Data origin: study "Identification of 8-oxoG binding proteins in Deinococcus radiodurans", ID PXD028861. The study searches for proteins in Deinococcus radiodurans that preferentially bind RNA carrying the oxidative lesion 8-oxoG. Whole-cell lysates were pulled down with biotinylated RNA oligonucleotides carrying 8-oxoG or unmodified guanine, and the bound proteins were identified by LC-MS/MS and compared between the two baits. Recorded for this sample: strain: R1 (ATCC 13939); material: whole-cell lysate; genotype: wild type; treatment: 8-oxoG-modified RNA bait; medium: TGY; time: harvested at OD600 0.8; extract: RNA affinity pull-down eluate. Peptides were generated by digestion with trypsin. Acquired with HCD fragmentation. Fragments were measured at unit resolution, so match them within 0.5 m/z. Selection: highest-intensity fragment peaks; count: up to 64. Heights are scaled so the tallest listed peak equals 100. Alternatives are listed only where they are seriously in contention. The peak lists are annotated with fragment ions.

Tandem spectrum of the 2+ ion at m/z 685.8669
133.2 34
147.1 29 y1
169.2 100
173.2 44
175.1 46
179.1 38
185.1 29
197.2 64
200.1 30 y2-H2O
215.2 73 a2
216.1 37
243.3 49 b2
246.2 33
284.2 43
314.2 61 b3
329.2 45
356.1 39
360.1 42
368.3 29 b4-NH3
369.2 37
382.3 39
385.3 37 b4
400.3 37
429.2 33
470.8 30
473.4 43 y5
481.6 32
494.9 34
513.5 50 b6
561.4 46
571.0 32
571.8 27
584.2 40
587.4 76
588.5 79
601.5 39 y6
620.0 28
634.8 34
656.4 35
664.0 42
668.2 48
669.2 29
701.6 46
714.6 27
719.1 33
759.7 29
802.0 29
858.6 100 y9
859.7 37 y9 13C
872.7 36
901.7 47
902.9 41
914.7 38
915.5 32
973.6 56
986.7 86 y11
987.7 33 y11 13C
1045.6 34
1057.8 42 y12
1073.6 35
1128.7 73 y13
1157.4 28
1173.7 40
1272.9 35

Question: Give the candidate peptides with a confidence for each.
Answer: LEAAGAGAEQIAAAK, 0.99

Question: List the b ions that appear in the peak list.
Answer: b2, b3, b4 and b6.

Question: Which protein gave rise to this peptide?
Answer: Uncharacterized protein (DR_2003, Q9RSW8), residues 86 to 100.